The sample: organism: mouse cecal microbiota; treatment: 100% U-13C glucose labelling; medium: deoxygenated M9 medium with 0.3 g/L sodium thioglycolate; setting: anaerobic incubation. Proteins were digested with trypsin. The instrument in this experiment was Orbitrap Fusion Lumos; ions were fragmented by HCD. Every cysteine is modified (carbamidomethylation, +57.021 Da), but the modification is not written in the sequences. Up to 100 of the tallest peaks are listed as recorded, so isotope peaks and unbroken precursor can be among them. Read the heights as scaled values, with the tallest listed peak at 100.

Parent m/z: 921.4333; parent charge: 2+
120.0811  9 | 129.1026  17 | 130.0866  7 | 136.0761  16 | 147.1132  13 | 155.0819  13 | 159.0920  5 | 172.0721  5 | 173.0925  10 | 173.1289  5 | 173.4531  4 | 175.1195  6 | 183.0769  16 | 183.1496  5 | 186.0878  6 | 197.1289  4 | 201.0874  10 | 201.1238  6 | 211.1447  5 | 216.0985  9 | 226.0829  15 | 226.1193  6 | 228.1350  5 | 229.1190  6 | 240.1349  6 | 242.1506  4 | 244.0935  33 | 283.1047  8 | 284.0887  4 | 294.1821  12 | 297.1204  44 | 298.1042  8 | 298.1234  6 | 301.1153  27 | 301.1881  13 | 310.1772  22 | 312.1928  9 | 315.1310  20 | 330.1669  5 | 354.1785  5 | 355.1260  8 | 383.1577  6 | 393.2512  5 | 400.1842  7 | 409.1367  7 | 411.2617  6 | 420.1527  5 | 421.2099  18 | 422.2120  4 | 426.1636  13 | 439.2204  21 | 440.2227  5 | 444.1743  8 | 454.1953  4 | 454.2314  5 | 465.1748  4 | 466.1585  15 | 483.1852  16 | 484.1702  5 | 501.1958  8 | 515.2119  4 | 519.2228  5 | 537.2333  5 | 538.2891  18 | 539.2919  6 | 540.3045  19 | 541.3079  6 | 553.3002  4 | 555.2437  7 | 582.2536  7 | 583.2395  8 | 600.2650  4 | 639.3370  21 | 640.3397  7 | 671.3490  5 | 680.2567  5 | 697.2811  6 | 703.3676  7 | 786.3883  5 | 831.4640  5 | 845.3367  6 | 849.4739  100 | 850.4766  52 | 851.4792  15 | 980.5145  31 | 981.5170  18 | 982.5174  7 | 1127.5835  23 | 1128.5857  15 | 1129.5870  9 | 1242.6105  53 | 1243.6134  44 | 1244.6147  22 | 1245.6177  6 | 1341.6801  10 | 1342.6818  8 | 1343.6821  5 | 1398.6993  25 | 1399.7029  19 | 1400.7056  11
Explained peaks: y1 147.11; y2 310.18; y3 439.22; y4 538.29; y5 639.34; y7 849.47; y8 980.51; y9 1127.58; y10 1242.61; y11 1341.68; y11++ 671.35; y12 1398.70; b2 201.09; b3 315.13; b4 444.17; b5 501.20; b6 600.27; y1-H2O 129.10; y1-NH3 130.09; y3-H2O 421.21; y7-H2O 831.46; b2-H2O 183.08; b3-H2O 297.12; b3-NH3 298.10; b4-H2O 426.16; b5-H2O 483.19; b5-NH3 484.17; b6-H2O 582.25; b6-NH3 583.24; b7-H2O 697.28; b8-NH3 845.34; a2 173.09; int TV-CO 173.13; int PL-CO 183.15; int AN 186.09; int TV 201.12; int PL 211.14; int NE-CO 216.10; int NE-H2O 226.08; int VE 229.12; int NE 244.09; int NEG-H2O 283.10; int PLT-H2O 294.18; int NEG 301.12; int PLT 312.19; int TVE 330.17; int NEGV 400.18; int PLTV 411.26; int PLTVE 540.30; int PLTVEY 703.37; Imm-F 120.08; Imm-Y 136.08; b3-H2O iso1 298.12; y3-H2O iso1 422.21; y3 iso1 440.22; y4 iso1 539.29; int PLTVE iso1 541.31; y5 iso1 640.34; y7 iso1 850.48; y7 iso2 851.48; y8 iso1 981.52; y8 iso2 982.52; y9 iso1 1128.59; y9 iso2 1129.59; y10 iso1 1243.61; y10 iso2 1244.61; y10 iso3 1245.62; y11 iso1 1342.68; y11 iso2 1343.68; y12 iso1 1399.70; y12 iso2 1400.71
Top candidate: EANEGVDFMPLTVEYK - very high
Backbone bonds with an ion: 13 of 15
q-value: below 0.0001
Precursor neutral mass: 1840.852 Da
Residues the ladder does not order: E1-A2, P10-L11